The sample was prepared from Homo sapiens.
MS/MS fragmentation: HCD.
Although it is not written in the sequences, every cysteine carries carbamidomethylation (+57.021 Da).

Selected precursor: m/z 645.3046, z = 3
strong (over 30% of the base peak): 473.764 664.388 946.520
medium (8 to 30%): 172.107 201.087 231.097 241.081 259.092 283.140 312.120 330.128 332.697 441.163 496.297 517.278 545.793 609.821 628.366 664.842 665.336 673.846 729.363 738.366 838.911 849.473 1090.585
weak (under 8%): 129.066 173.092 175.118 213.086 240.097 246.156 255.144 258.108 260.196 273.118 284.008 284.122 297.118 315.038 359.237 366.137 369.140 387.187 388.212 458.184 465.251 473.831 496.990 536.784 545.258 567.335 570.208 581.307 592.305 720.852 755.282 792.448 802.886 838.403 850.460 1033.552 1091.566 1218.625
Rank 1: EEAEEQGAGSPGQPAHLAR 0.99
Chemical formula: C79H124N26O31; Calculated monoisotopic mass: 1932.8926 Da; Error: -0.3 ppm; Protein: Pleckstrin homology domain-containing family F member 1 (PLEKHF1, Q96S99); Location: 218-236; Residues the ladder does not order: none
Annotated peaks:
* 129.066 = int(GA)
* 173.092 = int(EA-CO)
* 175.118 = y1
* 201.087 = int(EA)
* 231.097 = a2
* 240.097 = int(EQ-H2O)
* 241.081 = b2-H2O
* 246.156 = y2
* 258.108 = int(EQ)
* 259.092 = b2
* 273.118 = int(GAGS)
* 283.140 = int(PGQ)
* 312.120 = b3-H2O
* 330.128 = b3
* 332.697 = y6 2+
* 359.237 = y3
* 388.212 = y7-NH3 2+
* 441.163 = b4-H2O
* 458.184 = int(AEEQ)
* 465.251 = y9-NH3 2+
* 473.764 = y9 2+
* 496.297 = y4
* 517.278 = y10 2+
* 536.784 = y11-H2O 2+
* 545.793 = y11 2+
* 567.335 = y5
* 570.208 = b5-H2O
* 581.307 = y12 2+
* 609.821 = y13 2+
* 664.388 = y6
* 664.842 = y14-H2O 2+
* 665.336 = y14-NH3 2+
* 673.846 = y14 2+
* 729.363 = y15-H2O 2+
* 738.366 = y15 2+
* 755.282 = b7-H2O
* 792.448 = y7
* 802.886 = y16 2+
* 838.403 = y17 2+
* 838.911 = y17 2+ 13C
* 849.473 = y8
* 946.520 = y9
* 1033.552 = y10
* 1090.585 = y11
* 1218.625 = y13